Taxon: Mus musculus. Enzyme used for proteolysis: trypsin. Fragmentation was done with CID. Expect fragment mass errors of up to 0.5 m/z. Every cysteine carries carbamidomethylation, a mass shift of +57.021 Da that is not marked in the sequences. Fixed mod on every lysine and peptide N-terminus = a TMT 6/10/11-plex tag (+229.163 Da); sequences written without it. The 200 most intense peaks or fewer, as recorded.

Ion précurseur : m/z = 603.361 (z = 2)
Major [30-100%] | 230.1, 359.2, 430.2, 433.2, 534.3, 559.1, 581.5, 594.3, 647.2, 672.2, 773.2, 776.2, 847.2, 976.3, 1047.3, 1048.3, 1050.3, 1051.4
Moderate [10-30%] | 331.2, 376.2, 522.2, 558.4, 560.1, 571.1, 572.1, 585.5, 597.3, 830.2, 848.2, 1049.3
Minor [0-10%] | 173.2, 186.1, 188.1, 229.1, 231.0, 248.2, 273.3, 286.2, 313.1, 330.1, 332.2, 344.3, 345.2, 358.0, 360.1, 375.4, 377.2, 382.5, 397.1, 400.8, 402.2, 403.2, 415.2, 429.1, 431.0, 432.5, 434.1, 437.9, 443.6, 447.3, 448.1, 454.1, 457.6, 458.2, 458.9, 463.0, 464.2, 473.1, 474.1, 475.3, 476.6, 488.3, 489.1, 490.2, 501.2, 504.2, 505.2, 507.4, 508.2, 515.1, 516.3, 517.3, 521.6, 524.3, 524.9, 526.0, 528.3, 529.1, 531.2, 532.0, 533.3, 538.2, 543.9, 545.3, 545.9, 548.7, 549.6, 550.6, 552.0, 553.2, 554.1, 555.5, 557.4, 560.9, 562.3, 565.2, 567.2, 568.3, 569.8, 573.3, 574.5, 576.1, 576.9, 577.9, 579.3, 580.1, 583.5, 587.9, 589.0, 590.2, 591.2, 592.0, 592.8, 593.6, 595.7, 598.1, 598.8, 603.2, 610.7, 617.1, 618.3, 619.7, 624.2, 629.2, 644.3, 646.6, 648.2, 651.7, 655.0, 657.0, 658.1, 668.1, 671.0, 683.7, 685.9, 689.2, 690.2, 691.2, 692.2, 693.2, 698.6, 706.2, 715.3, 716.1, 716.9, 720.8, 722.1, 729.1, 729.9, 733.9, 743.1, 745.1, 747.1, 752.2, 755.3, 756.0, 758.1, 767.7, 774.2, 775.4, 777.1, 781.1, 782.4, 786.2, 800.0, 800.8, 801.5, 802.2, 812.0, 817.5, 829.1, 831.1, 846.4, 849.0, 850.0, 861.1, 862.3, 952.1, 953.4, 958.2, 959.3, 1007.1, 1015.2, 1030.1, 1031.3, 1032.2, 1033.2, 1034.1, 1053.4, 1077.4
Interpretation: EAELTGK
Conf.: 0.99
Lower-ranked matches: none found
Mods: only the fixed ones
Molecular formula: C47[13C]8H94N10[15N]2O17
Theoretical neutral mass: 1204.7069 Da
Backbone bonds with an ion: 6 of 6
Source protein: FERM domain-containing protein 4A (Frmd4a, Q8BIE6)
Location: 401-407
Neutral mass: 1204.707 Da
Order not fixed by the main ion series: none
Explained peaks: 559.1 is b3, 847.2 is y6, 534.3 is y3, 647.2 is y4, 594.3 is prec-H2O²⁺, 359.2 is b1, 672.2 is b4, 433.2 is y2, 776.2 is y5, 773.2 is b5, 430.2 is b2, 376.2 is y1, 331.2 is a1, 848.2 is y6 13C, 830.2 is b6, 560.1 is b3 13C, 531.2 is a3, 402.2 is a2, 648.2 is y4 13C, 777.1 is y5 13C, 755.3 is b5-H2O, 774.2 is b5 13C, 431.0 is b2 13C, 434.1 is y2 13C, 377.2 is y1 13C, 831.1 is b6 13C, 629.2 is y4-H2O, 360.1 is b1 13C